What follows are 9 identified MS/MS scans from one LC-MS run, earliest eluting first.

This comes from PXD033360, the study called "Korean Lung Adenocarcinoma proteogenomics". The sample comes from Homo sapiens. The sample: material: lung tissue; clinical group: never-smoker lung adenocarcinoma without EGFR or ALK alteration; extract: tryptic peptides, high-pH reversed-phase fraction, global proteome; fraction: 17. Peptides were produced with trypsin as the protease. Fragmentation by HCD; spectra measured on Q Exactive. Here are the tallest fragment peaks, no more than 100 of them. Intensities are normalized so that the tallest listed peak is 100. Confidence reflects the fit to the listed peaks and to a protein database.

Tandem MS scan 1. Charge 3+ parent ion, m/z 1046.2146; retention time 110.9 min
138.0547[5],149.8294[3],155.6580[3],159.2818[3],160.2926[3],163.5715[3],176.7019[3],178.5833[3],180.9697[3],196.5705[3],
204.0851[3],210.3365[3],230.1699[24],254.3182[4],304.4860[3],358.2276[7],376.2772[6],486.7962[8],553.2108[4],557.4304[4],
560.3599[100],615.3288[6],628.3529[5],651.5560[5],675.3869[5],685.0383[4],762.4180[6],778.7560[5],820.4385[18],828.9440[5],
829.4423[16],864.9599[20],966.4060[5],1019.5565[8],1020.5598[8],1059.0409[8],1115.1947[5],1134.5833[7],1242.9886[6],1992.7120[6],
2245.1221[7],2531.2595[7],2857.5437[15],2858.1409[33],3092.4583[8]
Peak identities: whole tag 230.1699 | b1 358.2276 | y1 376.2772 | b4 2+ 486.7962 | y3 560.3599 | b3 615.3288 | b7 2+ 628.3529 | y4 675.3869 | y5 762.4180 | b11-H2O 2+ 820.4385 | b11 2+ 829.4423 | b12 2+ 864.9599 | y8 1019.5565 | y8 M+1 1020.5598 | b16 2+ 1059.0409 | y9 1134.5833
Putative peptide: [TMT6plex]-QQEK[TMT6plex]PEGAETTAATTN[Deamidated]GSLSDPSK[TMT6plex] with an M+1 precursor (confidence 90%)
PTMs: a TMT 6/10/11-plex tag on the N-terminus, a TMT 6/10/11-plex tag on K4, deamidation on N16 and a TMT 6/10/11-plex tag on K24
Precursor neutral mass: 3135.622 Da (M+1 peak)
Residues the ladder does not order: Q2-E3, P5-G7, A8-T11, A13-T15, G17-L19, P22-S23

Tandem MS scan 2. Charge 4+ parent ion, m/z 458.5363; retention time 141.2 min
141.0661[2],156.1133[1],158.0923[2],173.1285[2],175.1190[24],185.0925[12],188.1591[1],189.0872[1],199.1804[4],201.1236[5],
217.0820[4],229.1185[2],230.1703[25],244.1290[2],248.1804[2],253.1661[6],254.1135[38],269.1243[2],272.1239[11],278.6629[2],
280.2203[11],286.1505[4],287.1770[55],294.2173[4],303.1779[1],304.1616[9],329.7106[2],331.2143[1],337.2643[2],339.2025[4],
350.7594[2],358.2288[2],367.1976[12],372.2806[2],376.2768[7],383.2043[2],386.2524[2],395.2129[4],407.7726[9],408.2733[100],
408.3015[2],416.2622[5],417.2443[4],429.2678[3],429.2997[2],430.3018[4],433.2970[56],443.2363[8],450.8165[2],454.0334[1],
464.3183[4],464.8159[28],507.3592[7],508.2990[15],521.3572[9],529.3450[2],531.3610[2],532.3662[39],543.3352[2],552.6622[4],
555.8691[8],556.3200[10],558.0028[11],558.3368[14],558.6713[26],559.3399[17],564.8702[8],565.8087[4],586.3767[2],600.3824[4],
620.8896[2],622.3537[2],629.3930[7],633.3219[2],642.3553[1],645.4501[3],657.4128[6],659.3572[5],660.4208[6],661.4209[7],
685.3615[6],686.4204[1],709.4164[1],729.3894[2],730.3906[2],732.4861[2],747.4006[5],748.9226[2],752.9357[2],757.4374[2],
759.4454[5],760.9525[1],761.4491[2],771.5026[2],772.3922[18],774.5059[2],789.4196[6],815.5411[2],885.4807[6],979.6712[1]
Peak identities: y1-NH3 158.0923 | int IS-CO 173.1285 | y1 175.1190 | int SE-CO 189.0872 | int IS 201.1236 | int SE 217.0820 | int LD 229.1185 | whole tag 230.1703 | y4-NH3 2+ 278.6629 | y2-H2O 286.1505 | y4 2+ 287.1770 | b1 2+ 294.2173 | y2 304.1616 | y8 3+ 339.2025 | b2 2+ 350.7594 | y6 2+ 395.2129 | b3 2+ 408.2733 | y3-NH3 443.2363 | precursor-NH3 4+ 454.0334 | b4 2+ 464.8159 | y8 2+ 508.2990 | b5 2+ 521.3572 | b6-H2O 2+ 555.8691 | y4-NH3 556.3200 | b6 2+ 564.8702 | y9 2+ 565.8087 | y10 2+ 622.3537 | b7 2+ 629.3930 | y5-NH3 685.3615 | y6-NH3 772.3922 | y6 789.4196 | b3 815.5411 | y7-NH3 885.4807
Putative peptide: [TMT6plex]-K[TMT6plex]LDLISELRER with an M+1 precursor (confidence 99%)
PTMs: a TMT 6/10/11-plex tag on the N-terminus and a TMT 6/10/11-plex tag on K1
Precursor neutral mass: 1830.116 Da (M+1 peak)
Residues the ladder does not order: L8-R9

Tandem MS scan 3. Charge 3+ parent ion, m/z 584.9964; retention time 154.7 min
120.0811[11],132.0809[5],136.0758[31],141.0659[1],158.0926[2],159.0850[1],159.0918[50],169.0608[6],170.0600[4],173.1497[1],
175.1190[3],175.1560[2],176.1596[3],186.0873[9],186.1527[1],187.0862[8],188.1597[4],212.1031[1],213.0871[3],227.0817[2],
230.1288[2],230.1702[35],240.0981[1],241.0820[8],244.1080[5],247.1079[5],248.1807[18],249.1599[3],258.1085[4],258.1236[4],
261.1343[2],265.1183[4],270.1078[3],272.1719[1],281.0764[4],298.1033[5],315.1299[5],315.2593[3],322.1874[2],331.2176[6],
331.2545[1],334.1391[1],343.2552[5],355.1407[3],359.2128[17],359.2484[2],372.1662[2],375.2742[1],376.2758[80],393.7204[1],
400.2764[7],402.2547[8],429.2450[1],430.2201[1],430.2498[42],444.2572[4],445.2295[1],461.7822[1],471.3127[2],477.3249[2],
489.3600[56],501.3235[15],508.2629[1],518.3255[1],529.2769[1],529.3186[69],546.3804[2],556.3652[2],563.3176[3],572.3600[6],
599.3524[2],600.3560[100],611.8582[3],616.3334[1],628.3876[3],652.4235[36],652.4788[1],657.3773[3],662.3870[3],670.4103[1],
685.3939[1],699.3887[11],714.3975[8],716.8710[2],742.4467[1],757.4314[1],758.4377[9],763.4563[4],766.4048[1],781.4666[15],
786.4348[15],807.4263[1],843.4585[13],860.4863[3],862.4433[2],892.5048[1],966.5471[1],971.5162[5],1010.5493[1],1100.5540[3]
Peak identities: imm Y 136.0758 | int GQ-CO 158.0926 | imm W 159.0918 | int GQ 186.0873 | int AW-CO 230.1288 | whole tag 230.1702 | int QE-H2O 240.0981 | int WG 244.1080 | int QE 258.1085 | int AW 258.1236 | int GQE 315.1299 | a1 331.2176 | b1 359.2128 | y1-NH3 359.2484 | int WGQ 372.1662 | y1 376.2758 | a2 402.2547 | b2 430.2498 | y2 489.3600 | a3 501.3235 | b3 529.3186 | a4 572.3600 | b4 600.3560 | y3 652.4235 | a5 758.4377 | y4-H2O 763.4563 | y4 781.4666 | b5 786.4348 | b6 843.4585 | y5-NH3 892.5048 | y6 966.5471 | b7 971.5162 | b8 1100.5540
Putative peptide: [TMT6plex]-EAVAWGQEYLK[TMT6plex] with an M+1 precursor (confidence 99%)
PTMs: a TMT 6/10/11-plex tag on the N-terminus and a TMT 6/10/11-plex tag on K11
Precursor neutral mass: 1751.967 Da (M+1 peak)
Residues the ladder does not order: none

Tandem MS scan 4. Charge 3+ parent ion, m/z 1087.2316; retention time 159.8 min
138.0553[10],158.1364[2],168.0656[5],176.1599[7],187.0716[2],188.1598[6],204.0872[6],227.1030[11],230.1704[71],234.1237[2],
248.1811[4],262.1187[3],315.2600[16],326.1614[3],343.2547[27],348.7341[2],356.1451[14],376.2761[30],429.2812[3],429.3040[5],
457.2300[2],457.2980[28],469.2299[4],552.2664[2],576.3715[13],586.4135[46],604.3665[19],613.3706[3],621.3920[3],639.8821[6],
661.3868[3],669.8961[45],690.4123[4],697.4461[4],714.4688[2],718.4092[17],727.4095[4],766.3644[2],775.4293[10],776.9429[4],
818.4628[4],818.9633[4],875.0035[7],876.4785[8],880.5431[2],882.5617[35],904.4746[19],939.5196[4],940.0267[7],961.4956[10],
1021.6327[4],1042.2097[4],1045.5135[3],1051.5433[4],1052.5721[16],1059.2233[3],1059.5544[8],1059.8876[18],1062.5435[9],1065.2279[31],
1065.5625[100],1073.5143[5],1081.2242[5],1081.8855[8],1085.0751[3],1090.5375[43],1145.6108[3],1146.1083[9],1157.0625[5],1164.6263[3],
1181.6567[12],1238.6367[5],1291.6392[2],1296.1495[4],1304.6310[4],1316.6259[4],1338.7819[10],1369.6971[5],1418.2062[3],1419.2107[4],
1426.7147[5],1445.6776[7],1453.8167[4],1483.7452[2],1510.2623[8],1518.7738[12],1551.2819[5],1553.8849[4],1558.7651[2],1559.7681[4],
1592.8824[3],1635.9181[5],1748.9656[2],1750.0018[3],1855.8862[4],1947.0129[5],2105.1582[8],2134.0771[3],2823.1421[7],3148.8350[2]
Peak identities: int GE 187.0716 | int EP 227.1030 | whole tag 230.1704 | int NF-CO 234.1237 | int NF 262.1187 | a1 315.2600 | b1 343.2547 | int EPE 356.1451 | y1 376.2761 | a2 429.3040 | int NWR 457.2300 | b2 457.2980 | int PEEL 469.2299 | a3 576.3715 | y3 586.4135 | b3 604.3665 | y9-NH3 2+ 661.3868 | y9 2+ 669.8961 | a4 690.4123 | y4-NH3 697.4461 | y4 714.4688 | b4 718.4092 | y10 2+ 727.4095 | b5 775.4293 | y11 2+ 776.9429 | a6 876.4785 | y6 882.5617 | b6 904.4746 | b7 961.4956 | y7-NH3 1021.6327 | a8 1062.5435 | precursor-CH4SO 3+ 1065.2279 | precursor-CH4SO 3+ M+1 1065.5625 | b8-NH3 1073.5143 | b8 1090.5375 | b10 1316.6259 | y9 1338.7819 | b11 1445.6776 | y10 1453.8167 | b12 1558.7651 | b12 M+1 1559.7681 | y12-CH4SO 1635.9181 | b15-CH4SO 1855.8862
Putative peptide: [TMT6plex]-LNFNGEGEPEELM[Oxidation]VDNWRPAQPLK[TMT6plex] with an M+2 precursor (confidence 99%)
PTMs: a TMT 6/10/11-plex tag on the N-terminus, oxidation on M13 and a TMT 6/10/11-plex tag on K24
Precursor neutral mass: 3258.673 Da (M+2 peak)
Residues the ladder does not order: P9-E10, N16-R18, P19-A20, P22-L23

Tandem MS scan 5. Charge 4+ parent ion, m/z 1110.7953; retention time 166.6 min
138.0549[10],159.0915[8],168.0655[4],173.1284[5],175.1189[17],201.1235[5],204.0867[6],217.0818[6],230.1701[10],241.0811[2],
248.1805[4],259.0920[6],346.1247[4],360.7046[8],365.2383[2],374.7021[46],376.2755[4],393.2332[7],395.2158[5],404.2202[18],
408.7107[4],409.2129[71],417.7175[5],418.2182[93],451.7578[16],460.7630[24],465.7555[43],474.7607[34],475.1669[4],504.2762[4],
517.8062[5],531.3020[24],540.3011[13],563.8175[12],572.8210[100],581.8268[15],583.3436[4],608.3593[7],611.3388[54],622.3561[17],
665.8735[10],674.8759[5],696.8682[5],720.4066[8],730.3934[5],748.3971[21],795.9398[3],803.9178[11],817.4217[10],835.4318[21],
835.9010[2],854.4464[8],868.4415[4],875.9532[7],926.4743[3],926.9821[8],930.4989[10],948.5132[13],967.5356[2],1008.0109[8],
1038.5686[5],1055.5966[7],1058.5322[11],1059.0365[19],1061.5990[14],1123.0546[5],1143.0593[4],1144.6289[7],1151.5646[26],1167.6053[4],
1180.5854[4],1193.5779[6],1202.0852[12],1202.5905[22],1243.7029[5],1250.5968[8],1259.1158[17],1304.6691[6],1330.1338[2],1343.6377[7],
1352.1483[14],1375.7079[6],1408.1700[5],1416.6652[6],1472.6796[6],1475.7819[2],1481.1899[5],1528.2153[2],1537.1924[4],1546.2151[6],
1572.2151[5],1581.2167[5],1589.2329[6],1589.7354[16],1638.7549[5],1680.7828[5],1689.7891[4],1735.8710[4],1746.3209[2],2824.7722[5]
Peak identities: imm W 159.0915 | int SI-CO 173.1284 | y1 175.1189 | int SI 201.1235 | int SE 217.0818 | whole tag 230.1701 | int EE-H2O 241.0811 | int EE 259.0920 | int SEE 346.1247 | a1 365.2383 | b4 2+ 374.7021 | b1 393.2332 | b5-H2O 2+ 409.2129 | b5 2+ 418.2182 | b6-H2O 2+ 465.7555 | b6 2+ 474.7607 | int SEEE 475.1669 | y4 504.2762 | b7 2+ 531.3020 | b2 540.3011 | b8-H2O 2+ 572.8210 | b8 2+ 581.8268 | a3 583.3436 | b3 611.3388 | b9-H2O 2+ 622.3561 | b10-H2O 2+ 665.8735 | b10 2+ 674.8759 | y12 2+ 696.8682 | a4 720.4066 | b4-H2O 730.3934 | b4 748.3971 | y14 2+ 795.9398 | b12 2+ 803.9178 | b5-H2O 817.4217 | b5 835.4318 | y7-NH3 854.4464 | b13 2+ 868.4415 | y15 2+ 875.9532 | y16 2+ 926.4743 | y16 2+ M+1 926.9821 | b6-H2O 930.4989 | b6 948.5132 | y8-NH3 967.5356 | y17 2+ 1008.0109 | y9-NH3 1038.5686 | y9 1055.5966 | y18 2+ 1058.5322 | y18 2+ M+1 1059.0365 | b7 1061.5990 | y19 2+ 1123.0546 | y20-NH3 2+ 1143.0593 | b8-H2O 1144.6289 | y20 2+ 1151.5646 | y10-NH3 1167.6053 | y21-NH3 2+ 1193.5779 | y21 2+ 1202.0852 | y21 2+ M+1 1202.5905 | b9-H2O 1243.7029 | y22-NH3 2+ 1250.5968 | y22 2+ 1259.1158 | y11-NH3 1304.6691 | y23-NH3 2+ 1343.6377 | y23 2+ 1352.1483 | y12-NH3 1375.7079 | y24 2+ 1416.6652 | y25-NH3 2+ 1472.6796 | y25 2+ 1481.1899 | y26-NH3 2+ 1537.1924 | y27 2+ 1589.2329 | y27 2+ M+1 1589.7354 | y28 2+ 1638.7549 | y29-NH3 2+ 1680.7828 | b13 1735.8710
Putative peptide: [TMT6plex]-YFAHSILTVSEEEWNTGETYTC[Carbamidomethyl]VVAHEALPNRVTER with an M+2 precursor (confidence 99%)
PTMs: a TMT 6/10/11-plex tag on the N-terminus and carbamidomethylation on C22
Precursor neutral mass: 4439.152 Da (M+2 peak)
Residues the ladder does not order: A25-E27, A28-R32, V33-E35

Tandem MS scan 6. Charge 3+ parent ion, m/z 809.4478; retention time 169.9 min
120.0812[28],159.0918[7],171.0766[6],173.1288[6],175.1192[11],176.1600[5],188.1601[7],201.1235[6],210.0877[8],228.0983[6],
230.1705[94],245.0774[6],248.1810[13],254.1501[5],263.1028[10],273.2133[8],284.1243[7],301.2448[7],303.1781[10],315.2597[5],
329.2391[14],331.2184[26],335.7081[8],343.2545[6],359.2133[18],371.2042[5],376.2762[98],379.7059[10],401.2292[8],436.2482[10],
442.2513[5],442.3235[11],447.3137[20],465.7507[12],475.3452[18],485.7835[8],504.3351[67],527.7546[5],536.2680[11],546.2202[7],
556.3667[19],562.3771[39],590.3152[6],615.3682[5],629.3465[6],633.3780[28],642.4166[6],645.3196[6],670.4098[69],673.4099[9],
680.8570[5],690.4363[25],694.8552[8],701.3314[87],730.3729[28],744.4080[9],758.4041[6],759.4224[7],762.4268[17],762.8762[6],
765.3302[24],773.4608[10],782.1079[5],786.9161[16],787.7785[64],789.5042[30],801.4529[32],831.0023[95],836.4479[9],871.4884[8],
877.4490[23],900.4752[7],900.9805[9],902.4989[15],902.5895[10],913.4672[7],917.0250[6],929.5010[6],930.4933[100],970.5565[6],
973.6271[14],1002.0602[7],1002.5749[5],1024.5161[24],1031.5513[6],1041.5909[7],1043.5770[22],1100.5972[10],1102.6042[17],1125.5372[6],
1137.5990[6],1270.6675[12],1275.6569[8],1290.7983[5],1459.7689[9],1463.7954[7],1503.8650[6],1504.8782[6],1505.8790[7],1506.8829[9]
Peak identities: imm F 120.0812 | whole tag 230.1705 | a1 331.2184 | b1 359.2133 | int DVR 371.2042 | y1 376.2762 | b2-CH4SO 442.2513 | y2 475.3452 | y3 562.3771 | y4-NH3 673.4099 | y4 690.4363 | b5-CH4SO 701.3314 | b5 765.3302 | precursor-CH4SO 3+ 787.7785 | y5 789.5042 | y13 2+ 831.0023 | y6 902.5895 | y15 2+ 917.0250 | y7 973.6271 | y10 1290.7983
Putative peptide: [TMT6plex]-EM[Oxidation]SGDVRDAFVAIVQSVK[TMT6plex] with an M+1 precursor (confidence 99%)
PTMs: a TMT 6/10/11-plex tag on the N-terminus, oxidation on M2 and a TMT 6/10/11-plex tag on K18
Precursor neutral mass: 2425.322 Da (M+1 peak)
Residues the ladder does not order: M2-S3, G4-D5, V6-D8, A9-V11

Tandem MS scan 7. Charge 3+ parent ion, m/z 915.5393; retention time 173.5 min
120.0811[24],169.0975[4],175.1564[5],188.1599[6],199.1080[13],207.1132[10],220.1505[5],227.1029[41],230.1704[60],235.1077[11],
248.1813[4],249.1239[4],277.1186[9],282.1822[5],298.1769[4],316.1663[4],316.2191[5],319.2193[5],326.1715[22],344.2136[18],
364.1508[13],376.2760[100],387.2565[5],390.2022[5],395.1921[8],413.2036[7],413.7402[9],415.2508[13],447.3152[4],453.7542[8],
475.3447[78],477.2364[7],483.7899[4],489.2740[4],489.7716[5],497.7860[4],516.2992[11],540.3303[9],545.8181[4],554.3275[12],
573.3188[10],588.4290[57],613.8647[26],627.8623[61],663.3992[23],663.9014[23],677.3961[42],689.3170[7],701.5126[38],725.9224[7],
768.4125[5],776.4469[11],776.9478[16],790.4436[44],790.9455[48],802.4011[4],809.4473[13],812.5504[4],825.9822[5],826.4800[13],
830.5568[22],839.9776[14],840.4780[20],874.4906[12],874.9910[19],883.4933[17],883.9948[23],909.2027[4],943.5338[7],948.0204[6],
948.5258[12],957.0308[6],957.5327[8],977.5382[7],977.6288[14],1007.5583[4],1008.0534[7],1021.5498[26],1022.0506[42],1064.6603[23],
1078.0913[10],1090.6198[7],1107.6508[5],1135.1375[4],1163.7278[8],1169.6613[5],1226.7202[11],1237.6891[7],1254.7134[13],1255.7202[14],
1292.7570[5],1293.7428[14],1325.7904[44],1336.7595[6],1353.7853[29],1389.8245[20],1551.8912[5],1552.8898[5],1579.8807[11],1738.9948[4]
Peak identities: imm F 120.0811 | int PA 169.0975 | int PE-CO 199.1080 | int SF-CO 207.1132 | int PE 227.1029 | whole tag 230.1704 | int SF 235.1077 | int FE-CO 249.1239 | int FE 277.1186 | int PAL 282.1822 | a1 316.2191 | int VPE 326.1715 | b1 344.2136 | int SFE 364.1508 | y1 376.2760 | a2 387.2565 | int FEL 390.2022 | int PEVS 413.2036 | b6 2+ 413.7402 | b2 415.2508 | b7-NH3 2+ 453.7542 | y2 475.3447 | int SFEL 477.2364 | b8-NH3 2+ 489.2740 | b8-NH3 2+ M+1 489.7716 | b8 2+ 497.7860 | b3 516.2992 | b9-NH3 2+ 545.8181 | b9 2+ 554.3275 | b4 573.3188 | y3 588.4290 | b10 2+ 627.8623 | b11 2+ 677.3961 | int PEVSFE 689.3170 | y4 701.5126 | b12 2+ 725.9224 | b13 2+ 790.4436 | b13 2+ M+1 790.9455 | b6-NH3 809.4473 | y5-H2O 812.5504 | b6 826.4800 | y5 830.5568 | b14 2+ 839.9776 | b14 2+ M+1 840.4780 | b15-H2O 2+ 874.4906 | b15-H2O 2+ M+1 874.9910 | b15 2+ 883.4933 | b15 2+ M+1 883.9948 | precursor-NH3 3+ 909.2027 | b16-H2O 2+ 948.0204 | b16-H2O 2+ M+1 948.5258 | b16 2+ 957.0308 | b16 2+ M+1 957.5327 | b8-NH3 977.5382 | y6 977.6288 | b17 2+ 1021.5498 | b17 2+ M+1 1022.0506 | y7 1064.6603 | b18 2+ 1078.0913 | b9-NH3 1090.6198 | b9 1107.6508 | y8 1163.7278 | a10 1226.7202 | b10-NH3 1237.6891 | b10 1254.7134 | b10 M+1 1255.7202 | y9 1292.7570 | a11 1325.7904 | b11-NH3 1336.7595 | b11 1353.7853 | y10 1389.8245 | a13 1551.8912 | a13 M+1 1552.8898 | b13 1579.8807
Putative peptide: [TMT6plex]-NATGPRPALFVPEVSFELLVK[TMT6plex] with an M+2 precursor (confidence 99%)
PTMs: a TMT 6/10/11-plex tag on the N-terminus and a TMT 6/10/11-plex tag on K21
Precursor neutral mass: 2743.596 Da (M+2 peak)
Residues the ladder does not order: P5-R6, P7-A8

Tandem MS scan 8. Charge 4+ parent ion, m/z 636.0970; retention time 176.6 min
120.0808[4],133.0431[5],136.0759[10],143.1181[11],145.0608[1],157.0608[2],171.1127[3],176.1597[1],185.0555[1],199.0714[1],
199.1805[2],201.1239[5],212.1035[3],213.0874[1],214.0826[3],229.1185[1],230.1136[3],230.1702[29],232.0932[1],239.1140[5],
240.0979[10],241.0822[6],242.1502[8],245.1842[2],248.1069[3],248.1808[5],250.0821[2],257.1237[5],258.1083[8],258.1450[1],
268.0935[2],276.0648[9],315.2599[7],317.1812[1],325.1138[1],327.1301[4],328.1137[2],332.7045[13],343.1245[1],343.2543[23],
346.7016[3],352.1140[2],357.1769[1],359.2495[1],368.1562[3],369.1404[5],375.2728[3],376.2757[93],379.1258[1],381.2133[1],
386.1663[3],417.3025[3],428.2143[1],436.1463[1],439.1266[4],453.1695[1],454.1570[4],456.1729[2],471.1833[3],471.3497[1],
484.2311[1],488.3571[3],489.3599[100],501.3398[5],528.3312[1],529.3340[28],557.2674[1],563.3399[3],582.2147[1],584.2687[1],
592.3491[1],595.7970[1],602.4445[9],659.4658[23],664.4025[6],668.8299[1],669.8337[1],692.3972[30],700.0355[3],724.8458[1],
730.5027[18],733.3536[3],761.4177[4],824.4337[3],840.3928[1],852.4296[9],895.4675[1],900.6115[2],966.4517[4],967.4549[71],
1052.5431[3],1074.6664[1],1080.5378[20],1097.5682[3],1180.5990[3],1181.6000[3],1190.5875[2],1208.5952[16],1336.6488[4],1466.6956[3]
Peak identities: imm C(cam) 133.0431 | imm Y 136.0759 | int GI-CO 143.1181 | int SG 145.0608 | int GI 171.1127 | int DL-CO 201.1239 | int SSG-H2O 214.0826 | int DL 229.1185 | int QE-CO 230.1136 | whole tag 230.1702 | int SSG 232.0932 | int QE-H2O 240.0979 | int LQ 242.1502 | y2 2+ 245.1842 | int QQ 257.1237 | int QE 258.1083 | int SGI 258.1450 | int C[Carbamidomethyl]D 276.0648 | a1 315.2599 | b1 343.2543 | int DLQ 357.1769 | y1-NH3 359.2495 | int QQE-H2O 368.1562 | y1 376.2757 | int QQE 386.1663 | int YC[Carbamidomethyl]D 439.1266 | y2-H2O 471.3497 | y2 489.3599 | a2 501.3398 | b2 529.3340 | y3 602.4445 | y4 659.4658 | a3 664.4025 | b3 692.3972 | y5 730.5027 | a4 824.4337 | b4 852.4296 | y7 900.6115 | b5 967.4549 | a6 1052.5431 | y9 1074.6664 | b6 1080.5378 | a7 1180.5990 | a7 M+1 1181.6000 | b7-H2O 1190.5875 | b7 1208.5952 | b8 1336.6488
Putative peptide: [TMT6plex]-LWYC[Carbamidomethyl]DLQQESSGIAGILK[TMT6plex] with an M+2 precursor (confidence 99%)
PTMs: a TMT 6/10/11-plex tag on the N-terminus, carbamidomethylation on C4 and a TMT 6/10/11-plex tag on K18
Precursor neutral mass: 2540.359 Da (M+2 peak)
Residues the ladder does not order: G12-I13

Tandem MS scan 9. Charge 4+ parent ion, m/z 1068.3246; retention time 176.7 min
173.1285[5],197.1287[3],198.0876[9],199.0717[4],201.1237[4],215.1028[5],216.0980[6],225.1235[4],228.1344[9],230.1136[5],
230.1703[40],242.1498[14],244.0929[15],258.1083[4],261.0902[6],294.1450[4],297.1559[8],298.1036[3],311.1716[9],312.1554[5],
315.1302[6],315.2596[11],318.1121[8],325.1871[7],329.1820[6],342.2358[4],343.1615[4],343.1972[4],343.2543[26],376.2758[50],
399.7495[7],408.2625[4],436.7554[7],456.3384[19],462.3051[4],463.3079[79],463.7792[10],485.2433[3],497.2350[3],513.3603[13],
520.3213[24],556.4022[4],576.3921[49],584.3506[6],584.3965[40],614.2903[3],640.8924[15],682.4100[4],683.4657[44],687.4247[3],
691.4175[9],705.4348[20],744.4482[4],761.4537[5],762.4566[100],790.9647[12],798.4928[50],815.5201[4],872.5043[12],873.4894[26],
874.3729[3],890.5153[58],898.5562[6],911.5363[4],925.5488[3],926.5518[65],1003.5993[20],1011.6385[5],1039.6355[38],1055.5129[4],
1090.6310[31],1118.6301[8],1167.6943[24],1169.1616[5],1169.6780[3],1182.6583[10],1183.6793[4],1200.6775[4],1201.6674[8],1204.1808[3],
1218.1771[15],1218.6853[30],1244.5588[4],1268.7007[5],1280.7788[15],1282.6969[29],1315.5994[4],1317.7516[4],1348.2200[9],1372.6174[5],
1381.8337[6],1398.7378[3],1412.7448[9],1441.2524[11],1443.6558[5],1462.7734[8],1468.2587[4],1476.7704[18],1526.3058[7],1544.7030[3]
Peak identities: int SI-CO 173.1285 | int QS-H2O 198.0876 | int SI 201.1237 | int VD 215.1028 | int QS 216.0980 | int VQ 228.1344 | int TQ 230.1136 | whole tag 230.1703 | int QI 242.1498 | int DQ 244.0929 | int EGA 258.1083 | int EM 261.0902 | int QSI-H2O 311.1716 | int QGE 315.1302 | a1 315.2596 | int MEG 318.1121 | int QLT-H2O 325.1871 | int QSI 329.1820 | int VDQ 343.1615 | int QLT 343.1972 | b1 343.2543 | y1 376.2758 | y6-H2O 2+ 436.7554 | b2 456.3384 | y2 463.3079 | int ERQA 485.2433 | b3 513.3603 | a4 556.4022 | y3 576.3921 | b4 584.3965 | b5 683.4657 | y4-H2O 687.4247 | y4 705.4348 | y5-H2O 744.4482 | y5 762.4566 | b6 798.4928 | y6-H2O 872.5043 | y6-NH3 873.4894 | y6 890.5153 | a7 898.5562 | b7 926.5518 | y7 1003.5993 | a8 1011.6385 | b8 1039.6355 | y8 1090.6310 | b18 2+ 1118.6301 | b9 1167.6943 | b19 2+ 1182.6583 | y9-H2O 1200.6775 | y9-NH3 1201.6674 | b20 2+ 1218.1771 | y9 1218.6853 | b10 1280.7788 | b21 2+ 1282.6969 | y10 1317.7516 | b22 2+ 1348.2200 | b11 1381.8337 | b23 2+ 1412.7448 | b24 2+ 1441.2524 | b25-NH3 2+ 1468.2587 | b25 2+ 1476.7704 | b26 2+ 1526.3058
Putative peptide: [TMT6plex]-IIGAVDQIQLTQAQLEERQAEMEGAVQSIQGELSK[TMT6plex] with an M+1 precursor (confidence 99%)
PTMs: a TMT 6/10/11-plex tag on the N-terminus and a TMT 6/10/11-plex tag on K35
Precursor neutral mass: 4269.269 Da (M+1 peak)
Residues the ladder does not order: Q12-R18